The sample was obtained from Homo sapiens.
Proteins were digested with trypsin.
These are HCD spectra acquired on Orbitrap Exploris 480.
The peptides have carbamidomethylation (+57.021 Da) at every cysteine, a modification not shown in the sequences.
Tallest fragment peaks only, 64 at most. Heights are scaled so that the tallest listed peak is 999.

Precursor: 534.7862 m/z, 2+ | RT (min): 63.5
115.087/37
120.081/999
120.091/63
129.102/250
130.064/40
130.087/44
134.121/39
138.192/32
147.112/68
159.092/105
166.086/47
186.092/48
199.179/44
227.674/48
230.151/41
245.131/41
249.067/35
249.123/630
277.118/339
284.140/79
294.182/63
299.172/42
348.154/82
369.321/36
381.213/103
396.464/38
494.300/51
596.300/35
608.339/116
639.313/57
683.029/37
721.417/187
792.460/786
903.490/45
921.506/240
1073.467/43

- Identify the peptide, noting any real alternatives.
  FEALNLSFK 99%

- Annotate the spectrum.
  Imm-F (120.081); y1-H2O (129.102); y1-NH3 (130.087); y1 (147.112); a2 (249.123); b2 (277.118); y2 (294.182); internal ALN (299.172); b3 (348.154); y3 (381.213); y4 (494.300); y5 (608.339); y6 (721.417); y7 (792.460); y8-H2O (903.490); y8 (921.506)

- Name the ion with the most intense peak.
  That's Imm-F at m/z 120.081, in other words the immonium ion of phenylalanine.

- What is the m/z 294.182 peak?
  The ion y2 accounts for m/z 294.182: the last 2 residues (FK), charge 1+.

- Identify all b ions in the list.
  b2 and b3.

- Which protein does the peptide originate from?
  POU domain, class 2, transcription factor 1 (POU2F1, P14859), residues 329 to 337; it is shared, with other genes numbering 2.